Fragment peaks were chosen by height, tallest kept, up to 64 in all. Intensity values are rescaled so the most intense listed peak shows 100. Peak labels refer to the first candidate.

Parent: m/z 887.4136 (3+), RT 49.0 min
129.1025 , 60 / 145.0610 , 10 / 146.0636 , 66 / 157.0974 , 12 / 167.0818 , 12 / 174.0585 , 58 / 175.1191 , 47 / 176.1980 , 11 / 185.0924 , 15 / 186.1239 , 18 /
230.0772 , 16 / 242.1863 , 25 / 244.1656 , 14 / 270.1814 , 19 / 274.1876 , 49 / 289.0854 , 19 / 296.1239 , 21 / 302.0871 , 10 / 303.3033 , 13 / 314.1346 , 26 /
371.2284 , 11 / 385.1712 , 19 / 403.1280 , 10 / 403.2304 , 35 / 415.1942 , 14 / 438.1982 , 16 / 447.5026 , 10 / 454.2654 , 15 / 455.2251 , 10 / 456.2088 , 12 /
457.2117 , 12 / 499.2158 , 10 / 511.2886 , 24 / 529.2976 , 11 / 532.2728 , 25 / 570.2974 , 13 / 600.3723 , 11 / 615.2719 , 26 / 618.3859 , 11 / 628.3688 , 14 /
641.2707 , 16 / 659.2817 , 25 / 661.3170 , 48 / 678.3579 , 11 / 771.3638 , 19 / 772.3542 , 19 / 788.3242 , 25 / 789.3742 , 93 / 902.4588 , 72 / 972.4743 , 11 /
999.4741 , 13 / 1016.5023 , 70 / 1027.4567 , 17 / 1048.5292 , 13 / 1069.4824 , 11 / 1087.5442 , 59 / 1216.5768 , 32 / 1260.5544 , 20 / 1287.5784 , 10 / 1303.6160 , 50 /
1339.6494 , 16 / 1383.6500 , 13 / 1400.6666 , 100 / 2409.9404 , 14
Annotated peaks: 175.1191 is y(1) +R; 274.1876 is y(2) +V; 403.2304 is y(3) +E; 532.2728 is y(4) +E; 661.3170 is y(5) +E; 789.3742 is y(6) +Q; 902.4588 is y(7) +L; 1016.5023 is y(8) +N; 1087.5442 is y(9) +A; 1216.5768 is y(10) +E; 1303.6160 is y(11) +S; 1400.6666 is y(12) +P; 1260.5544 is b(12); 771.3638 is y(6)-H2O; 772.3542 is y(6)-NH3; 999.4741 is y(8)-NH3; 1383.6500 is y(12)-NH3; 1027.4567 is b(10)-H2O; 157.0974 is internal PS-CO; 167.0818 is internal PS-H2O; 185.0924 is internal PS; 186.1239 is internal GK; 296.1239 is internal PSE-H2O; 314.1346 is internal PSE; 385.1712 is internal PSEA; 499.2158 is internal PSEAN
Interpretation: (carb)-MNGGGKAEKENTPSEANLQEEEVR
Match probability: 0.85
Could also be: something unlisted, probability 0.15
PTMs: carbamylation on the N-terminus
Monoisotopic mass: 2659.2144 Da
Precursor mass error: +1.7 ppm
Share of listed intensity explained: 57%
Bond coverage: 12 of 23
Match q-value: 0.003
Protein match: RNA-binding protein with multiple splicing (Rbpms, Q9WVB0)
Residues: 1-24
Species: Mus musculus
Observed mass: 2659.219 Da

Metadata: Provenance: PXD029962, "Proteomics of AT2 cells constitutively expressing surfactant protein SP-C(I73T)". Source species: Mus musculus. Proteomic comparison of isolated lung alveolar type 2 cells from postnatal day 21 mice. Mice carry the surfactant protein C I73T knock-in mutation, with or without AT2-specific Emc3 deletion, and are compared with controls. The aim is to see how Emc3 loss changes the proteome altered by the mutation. Experimental condition: strain: C57BL/6J; material: isolated lung alveolar type 2 cells; genotype: wild type (WT/CreERT). Proteins were digested with trypsin. The fragmentation method was HCD, and the measurements were made on Q Exactive HF.